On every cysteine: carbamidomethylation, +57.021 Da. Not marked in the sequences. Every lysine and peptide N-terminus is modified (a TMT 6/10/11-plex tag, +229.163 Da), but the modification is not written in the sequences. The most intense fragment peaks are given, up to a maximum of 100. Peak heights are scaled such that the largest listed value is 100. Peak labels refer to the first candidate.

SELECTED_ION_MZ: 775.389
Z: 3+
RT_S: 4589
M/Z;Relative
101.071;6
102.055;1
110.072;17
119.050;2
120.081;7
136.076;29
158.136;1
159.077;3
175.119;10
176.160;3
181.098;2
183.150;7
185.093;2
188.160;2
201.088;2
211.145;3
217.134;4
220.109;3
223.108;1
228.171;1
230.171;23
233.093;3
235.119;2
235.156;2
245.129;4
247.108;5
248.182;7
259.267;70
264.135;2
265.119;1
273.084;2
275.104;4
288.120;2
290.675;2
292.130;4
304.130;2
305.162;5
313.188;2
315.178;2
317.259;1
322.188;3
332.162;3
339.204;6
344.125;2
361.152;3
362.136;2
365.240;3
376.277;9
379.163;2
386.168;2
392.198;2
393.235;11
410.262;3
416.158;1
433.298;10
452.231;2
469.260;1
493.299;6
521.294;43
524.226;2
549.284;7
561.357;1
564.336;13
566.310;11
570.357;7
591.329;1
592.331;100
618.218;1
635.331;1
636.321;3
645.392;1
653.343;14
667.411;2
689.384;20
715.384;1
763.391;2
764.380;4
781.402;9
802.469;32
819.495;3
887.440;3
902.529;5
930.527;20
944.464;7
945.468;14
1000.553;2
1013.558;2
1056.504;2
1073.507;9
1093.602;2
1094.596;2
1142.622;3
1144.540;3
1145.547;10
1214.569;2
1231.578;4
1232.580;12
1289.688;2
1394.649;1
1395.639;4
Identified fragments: 592.331 -> b(3) | 521.294 -> b(2) | 802.469 -> b(5) | 136.076 -> Imm-Y | 230.171 -> intact tag | 930.527 -> b(6) | 689.384 -> b(4) | 653.343 -> y(5) | 564.336 -> a(3) | 393.235 -> b(1) | 566.310 -> y(4) | 175.119 -> y(1) | 1073.507 -> y(8) | 781.402 -> y(6) | 944.464 -> y(7) | 549.284 -> y(4)-NH3 | 183.150 -> internal PI-CO | 120.081 -> Imm-F | 339.204 -> internal PIQ | 101.071 -> Imm-Q | 493.299 -> a(2) | 902.529 -> a(6) | 305.162 -> y(2)-NH3 | 217.134 -> internal PF-CO | 245.129 -> internal PF | 764.380 -> y(6)-NH3 | 292.130 -> internal QY | 1231.578 -> y(10) | 361.152 -> internal QYS-H2O | 1144.540 -> y(9) | 365.240 -> a(1) | 211.145 -> internal PI | 332.162 -> internal SPF | 159.077 -> internal SA | 636.321 -> y(5)-NH3 | 322.188 -> y(2) | 201.088 -> internal AE | 288.120 -> internal SAE | 185.093 -> internal SP | 763.391 -> y(6)-H2O | 452.231 -> y(3)-NH3 | 392.198 -> internal PFF | 264.135 -> internal QY-CO | 379.163 -> internal QYS | 635.331 -> y(5)-H2O | 102.055 -> Imm-E | 1394.649 -> y(11) | 469.260 -> y(3)
Hits:
* YQAPIQYSAEYQSPFFR | 99%
Mods: only the fixed ones
Monoisotopic mass: 2323.1476 Da
Backbone bonds with an ion: 16 of 16
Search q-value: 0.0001
Protein: Putative sporulation-specific glycosylase YdhD (ydhD, O05495)
Residues whose order the peaks leave open: none

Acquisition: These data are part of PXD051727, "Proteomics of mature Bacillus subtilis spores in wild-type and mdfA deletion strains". Sample from Bacillus subtilis PY79. The sample: strain: PY79; material: mature spores; extract: high pH reversed-phase peptide fraction; fraction: 4. Proteolysis: trypsin. These spectra were measured on Orbitrap Fusion.